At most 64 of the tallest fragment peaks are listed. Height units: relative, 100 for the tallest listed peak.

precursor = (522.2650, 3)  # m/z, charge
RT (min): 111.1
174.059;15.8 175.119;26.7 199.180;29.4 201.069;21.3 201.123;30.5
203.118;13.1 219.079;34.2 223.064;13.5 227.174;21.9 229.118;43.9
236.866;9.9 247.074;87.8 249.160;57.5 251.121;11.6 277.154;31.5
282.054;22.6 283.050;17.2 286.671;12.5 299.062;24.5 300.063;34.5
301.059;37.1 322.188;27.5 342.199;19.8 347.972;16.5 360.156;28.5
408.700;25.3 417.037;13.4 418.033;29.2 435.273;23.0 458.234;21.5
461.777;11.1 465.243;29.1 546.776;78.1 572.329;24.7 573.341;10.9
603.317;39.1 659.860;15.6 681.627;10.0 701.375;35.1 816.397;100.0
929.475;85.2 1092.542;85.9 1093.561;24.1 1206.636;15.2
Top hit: MDLLYLDEHLFR
Match confidence: firm, 99%
PTMs: none
Elemental formula: C72H109N17O20S
Backbone bonds with an ion: 10 of 11
Assigned peaks: y_6+ = 816.397, b_2+ = 247.074, y_8+ = 1092.542, y_7+ = 929.475, y_8++ = 546.776, int. LY-CO = 249.160, int. DL = 229.118, y_9++ = 603.317, y_5+ = 701.375, a_2+ = 219.079, int. LY = 277.154, int. DL-CO = 201.123, int. LL-CO = 199.180, y_7++ = 465.243, b_3+ = 360.156, y_2+ = 322.188, y_1+ = 175.119, y_6++ = 408.700, y_4+ = 572.329, y_3+ = 435.273, int. LL = 227.174, int. DLL = 342.199, y_10++ = 659.860, y_4++ = 286.671

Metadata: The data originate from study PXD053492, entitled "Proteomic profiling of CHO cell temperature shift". This sample is of Cricetulus griseus origin. Peptides were generated by digestion with trypsin. Instrument used: Orbitrap Eclipse. Fragmentation used: HCD.